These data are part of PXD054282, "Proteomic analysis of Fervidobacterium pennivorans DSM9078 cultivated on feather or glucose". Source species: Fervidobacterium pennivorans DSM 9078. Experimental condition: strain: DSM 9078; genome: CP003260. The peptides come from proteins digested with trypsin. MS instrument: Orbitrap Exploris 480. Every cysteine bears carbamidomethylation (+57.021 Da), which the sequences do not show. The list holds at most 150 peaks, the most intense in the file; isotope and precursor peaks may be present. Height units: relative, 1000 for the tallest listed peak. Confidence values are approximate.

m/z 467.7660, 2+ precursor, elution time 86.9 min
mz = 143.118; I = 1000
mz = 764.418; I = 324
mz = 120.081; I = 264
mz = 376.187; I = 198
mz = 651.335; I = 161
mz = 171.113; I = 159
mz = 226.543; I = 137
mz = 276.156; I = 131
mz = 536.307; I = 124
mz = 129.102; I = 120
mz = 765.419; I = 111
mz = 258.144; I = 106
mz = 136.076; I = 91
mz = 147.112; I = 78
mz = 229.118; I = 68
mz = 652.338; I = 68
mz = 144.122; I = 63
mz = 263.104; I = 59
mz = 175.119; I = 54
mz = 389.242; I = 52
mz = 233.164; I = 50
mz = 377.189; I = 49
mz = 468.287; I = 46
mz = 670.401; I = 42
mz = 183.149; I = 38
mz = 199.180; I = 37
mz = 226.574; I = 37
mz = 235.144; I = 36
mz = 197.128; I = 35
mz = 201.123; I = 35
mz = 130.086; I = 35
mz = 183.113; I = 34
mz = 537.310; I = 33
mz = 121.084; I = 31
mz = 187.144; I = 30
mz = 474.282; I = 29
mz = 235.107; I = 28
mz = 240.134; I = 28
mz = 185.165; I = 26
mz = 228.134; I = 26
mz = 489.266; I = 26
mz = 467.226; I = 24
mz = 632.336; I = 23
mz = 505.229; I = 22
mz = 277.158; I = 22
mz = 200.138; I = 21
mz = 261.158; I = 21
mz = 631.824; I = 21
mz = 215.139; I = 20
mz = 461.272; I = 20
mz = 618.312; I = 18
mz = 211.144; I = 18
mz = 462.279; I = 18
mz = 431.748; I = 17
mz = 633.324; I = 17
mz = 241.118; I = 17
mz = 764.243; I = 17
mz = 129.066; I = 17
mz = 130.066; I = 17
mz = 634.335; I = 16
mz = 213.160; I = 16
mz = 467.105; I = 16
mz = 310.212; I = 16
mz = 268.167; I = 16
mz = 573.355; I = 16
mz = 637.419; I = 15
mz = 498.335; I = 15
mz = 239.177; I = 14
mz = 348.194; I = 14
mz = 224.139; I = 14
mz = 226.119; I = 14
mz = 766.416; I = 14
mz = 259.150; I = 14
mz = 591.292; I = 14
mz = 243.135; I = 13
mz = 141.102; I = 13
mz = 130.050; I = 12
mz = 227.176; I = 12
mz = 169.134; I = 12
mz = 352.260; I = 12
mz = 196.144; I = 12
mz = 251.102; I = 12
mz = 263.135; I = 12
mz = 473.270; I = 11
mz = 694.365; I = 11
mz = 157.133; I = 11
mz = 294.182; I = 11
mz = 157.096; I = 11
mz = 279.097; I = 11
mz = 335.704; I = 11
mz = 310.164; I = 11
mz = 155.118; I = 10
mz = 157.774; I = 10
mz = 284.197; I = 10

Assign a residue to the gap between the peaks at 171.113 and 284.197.
Difference 113.084, in line with leucine or isoleucine (L/I) (residue mass 113.084).

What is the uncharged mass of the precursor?
Result 933.517 Da; calc: (m/z − 1.00728) × 2.

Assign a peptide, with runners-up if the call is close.
GILDFIEK
Posterior probability: 0.99

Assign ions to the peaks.
a2 = 143.118, y6 = 764.418, imm F = 120.081, int LDF = 376.187, y5 = 651.335, b2 = 171.113, y2 = 276.156, y4 = 536.307, y1-H2O = 129.102, y6 iso1 = 765.419, y2-H2O = 258.144, y1 = 147.112, int LD = 229.118, y5 iso1 = 652.338, a2 iso1 = 144.122, int DF = 263.104, y3 = 389.242, int FI-CO = 233.164, int LDF iso1 = 377.189, int IL-CO = 199.180, int LD-CO = 201.123, y1-NH3 = 130.086, y4 iso1 = 537.310, imm F iso1 = 121.084, int DF-CO = 235.107, int DFIE = 505.229, y2 iso1 = 277.158, int FI = 261.158, int IE-CO = 215.139, y5-H2O = 633.324, y6 iso2 = 766.416, y2-H2O iso1 = 259.150, int IE = 243.135, int IL = 227.176, b3 = 284.197